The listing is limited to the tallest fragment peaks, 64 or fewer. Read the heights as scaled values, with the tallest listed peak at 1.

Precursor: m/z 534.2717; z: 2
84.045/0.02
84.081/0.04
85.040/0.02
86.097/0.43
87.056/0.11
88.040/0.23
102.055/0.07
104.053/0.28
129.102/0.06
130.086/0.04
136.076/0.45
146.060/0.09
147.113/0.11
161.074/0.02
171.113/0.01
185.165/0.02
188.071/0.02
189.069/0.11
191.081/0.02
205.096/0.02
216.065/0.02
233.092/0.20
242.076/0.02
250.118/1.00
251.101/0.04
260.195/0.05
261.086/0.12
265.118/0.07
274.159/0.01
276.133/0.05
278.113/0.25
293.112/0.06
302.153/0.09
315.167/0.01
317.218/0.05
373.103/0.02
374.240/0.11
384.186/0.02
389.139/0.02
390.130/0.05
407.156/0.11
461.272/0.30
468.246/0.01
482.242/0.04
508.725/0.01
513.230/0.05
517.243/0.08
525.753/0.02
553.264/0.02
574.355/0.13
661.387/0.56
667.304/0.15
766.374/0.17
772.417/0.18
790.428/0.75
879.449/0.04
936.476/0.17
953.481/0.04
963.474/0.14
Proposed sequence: NYESISGGIK, probability 0.99
PTMs: none; Monoisotopic mass: 1066.5295 Da; Mass error: -0.6 ppm; Explained intensity: 70%; Backbone bonds with an ion: 8 of 9; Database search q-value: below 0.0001; Protein match: Neuropeptide (NEZAVI_LOCUS15864, A0A9P0HV58); Order taken from the database: N1-Y2
Fragment matches: {"a2": 250.118, "y8": 790.428, "y7": 661.387, "immonium Y": 136.076, "immonium L/I": 86.097, "y5": 461.272, "b2": 278.113, "y8-H2O": 772.417, "y6": 574.355, "b2-NH3": 261.086, "y4": 374.240, "b3": 407.156, "y1": 147.113, "a1": 87.056, "immonium E": 102.055, "int(YE-CO)": 265.118, "y1-H2O": 129.102, "int(YE)": 293.112, "y2": 260.195, "y3": 317.218, "b3-NH3": 390.130, "y1-NH3": 130.086, "immonium K-NH3": 84.081, "immonium E-H2O": 84.045, "precursor-NH3²⁺": 525.753, "y9-H2O²⁺": 468.246, "int(ISGG)": 315.167, "int(GI)": 171.113}

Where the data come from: The sample material stems from Nezara viridula. Sample conditions: material: salivary glands; sex and stage: mature female; extract: soluble protein extract, trypsin digest. Digested with trypsin. MS used: Q Exactive Plus.